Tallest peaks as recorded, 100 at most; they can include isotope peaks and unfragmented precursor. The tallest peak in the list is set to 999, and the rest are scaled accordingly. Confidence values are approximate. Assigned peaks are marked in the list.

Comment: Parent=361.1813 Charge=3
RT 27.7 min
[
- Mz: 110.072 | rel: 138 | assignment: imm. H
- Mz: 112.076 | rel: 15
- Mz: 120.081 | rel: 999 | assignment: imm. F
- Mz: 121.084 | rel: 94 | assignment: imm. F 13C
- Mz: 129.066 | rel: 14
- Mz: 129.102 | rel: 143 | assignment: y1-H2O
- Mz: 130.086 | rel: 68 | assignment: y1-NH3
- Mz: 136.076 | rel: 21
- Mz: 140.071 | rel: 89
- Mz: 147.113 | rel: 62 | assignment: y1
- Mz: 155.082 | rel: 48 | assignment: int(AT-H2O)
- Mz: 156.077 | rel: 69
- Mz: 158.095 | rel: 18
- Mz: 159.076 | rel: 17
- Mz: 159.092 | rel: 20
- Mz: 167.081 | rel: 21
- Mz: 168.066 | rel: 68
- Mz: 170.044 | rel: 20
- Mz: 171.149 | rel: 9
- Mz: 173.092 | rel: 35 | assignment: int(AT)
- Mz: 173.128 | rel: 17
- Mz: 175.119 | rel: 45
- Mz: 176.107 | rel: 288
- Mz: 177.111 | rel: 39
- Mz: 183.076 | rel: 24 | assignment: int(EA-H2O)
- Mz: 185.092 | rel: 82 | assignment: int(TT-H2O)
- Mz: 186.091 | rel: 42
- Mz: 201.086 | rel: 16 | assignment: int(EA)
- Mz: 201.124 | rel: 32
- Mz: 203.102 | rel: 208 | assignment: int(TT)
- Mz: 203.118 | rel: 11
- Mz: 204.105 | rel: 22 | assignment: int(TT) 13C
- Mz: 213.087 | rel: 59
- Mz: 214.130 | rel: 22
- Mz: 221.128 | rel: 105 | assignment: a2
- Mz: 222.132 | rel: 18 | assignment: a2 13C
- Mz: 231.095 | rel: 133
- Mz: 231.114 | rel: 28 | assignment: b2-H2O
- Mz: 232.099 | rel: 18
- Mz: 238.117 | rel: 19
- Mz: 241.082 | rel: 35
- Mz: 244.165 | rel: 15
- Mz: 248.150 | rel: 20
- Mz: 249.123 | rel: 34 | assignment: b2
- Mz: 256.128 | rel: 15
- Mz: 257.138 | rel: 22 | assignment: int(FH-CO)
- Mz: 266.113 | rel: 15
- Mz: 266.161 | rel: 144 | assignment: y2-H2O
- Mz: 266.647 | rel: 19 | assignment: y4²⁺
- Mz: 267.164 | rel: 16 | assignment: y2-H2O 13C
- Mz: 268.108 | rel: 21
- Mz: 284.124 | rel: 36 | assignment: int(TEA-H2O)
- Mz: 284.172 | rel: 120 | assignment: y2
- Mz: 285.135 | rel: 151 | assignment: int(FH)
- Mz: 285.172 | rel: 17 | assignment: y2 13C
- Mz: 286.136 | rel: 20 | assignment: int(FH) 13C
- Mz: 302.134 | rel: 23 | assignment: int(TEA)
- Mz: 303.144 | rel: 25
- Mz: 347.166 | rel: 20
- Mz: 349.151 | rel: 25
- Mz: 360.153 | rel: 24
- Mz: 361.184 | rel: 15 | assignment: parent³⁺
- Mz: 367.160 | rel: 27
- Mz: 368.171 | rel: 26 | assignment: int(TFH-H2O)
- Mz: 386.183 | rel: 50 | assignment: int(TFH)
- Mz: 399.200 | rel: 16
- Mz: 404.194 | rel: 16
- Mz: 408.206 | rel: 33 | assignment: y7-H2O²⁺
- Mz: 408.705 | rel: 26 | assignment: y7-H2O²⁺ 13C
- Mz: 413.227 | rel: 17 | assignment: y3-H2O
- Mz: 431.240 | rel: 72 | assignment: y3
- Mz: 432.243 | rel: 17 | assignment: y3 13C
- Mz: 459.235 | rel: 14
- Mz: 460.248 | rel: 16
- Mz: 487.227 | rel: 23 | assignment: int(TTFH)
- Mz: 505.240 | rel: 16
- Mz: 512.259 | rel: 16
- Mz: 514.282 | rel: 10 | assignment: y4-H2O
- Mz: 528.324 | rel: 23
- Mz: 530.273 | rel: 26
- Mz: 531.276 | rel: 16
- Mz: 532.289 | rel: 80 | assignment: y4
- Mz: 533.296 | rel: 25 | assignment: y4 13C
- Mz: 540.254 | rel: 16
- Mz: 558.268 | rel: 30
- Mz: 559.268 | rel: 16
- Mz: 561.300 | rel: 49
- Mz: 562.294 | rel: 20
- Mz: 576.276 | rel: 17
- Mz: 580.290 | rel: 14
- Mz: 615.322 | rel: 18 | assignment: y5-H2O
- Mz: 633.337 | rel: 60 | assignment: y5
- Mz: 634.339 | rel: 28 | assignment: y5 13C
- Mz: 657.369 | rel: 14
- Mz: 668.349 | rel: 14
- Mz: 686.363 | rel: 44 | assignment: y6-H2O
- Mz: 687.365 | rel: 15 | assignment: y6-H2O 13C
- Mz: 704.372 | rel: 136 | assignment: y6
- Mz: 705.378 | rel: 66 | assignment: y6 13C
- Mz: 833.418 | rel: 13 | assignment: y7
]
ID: FTEATTFHK - secure
Formula: C50H72N12O15; Matched intensity: 67%; Source protein: G-protein-signaling modulator 1 (GPSM1, Q86YR5); Location: 225-233; Residues the ladder does not order: F1-T2

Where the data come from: The sample analysed here came from Homo sapiens. Method used for fragmentation: HCD.